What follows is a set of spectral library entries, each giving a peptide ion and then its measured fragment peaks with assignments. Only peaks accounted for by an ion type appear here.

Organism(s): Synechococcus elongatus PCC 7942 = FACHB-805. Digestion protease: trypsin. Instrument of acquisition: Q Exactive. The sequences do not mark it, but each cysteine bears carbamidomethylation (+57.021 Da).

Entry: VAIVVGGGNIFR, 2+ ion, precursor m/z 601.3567
720.378(100) y7
819.446(80) y8
284.197(62) b3
171.113(59) b2
918.515(47) y9
185.165(24) int. IV-CO
143.118(21) a2
175.119(21) y1
663.357(16) y6
213.160(16) int. IV
383.265(13) b4
171.149(13) int. VV-CO
355.270(11) a4
199.144(11) int. VV
185.128(10) int. AI
120.081(7) immonium F
157.133(7) int. AI-CO
286.114(7) int. GGGN
1031.596(6) y10
305.161(5) y2-NH3
322.187(5) y2
802.420(5) y8-NH3
369.249(5) int. IVVG
158.092(4) y1-NH3
312.228(4) int. IVV
606.336(4) y5
703.349(3) y7-NH3
229.093(3) int. GGN
172.072(3) int. GN
228.134(3) int. NI
Confidence: 0.99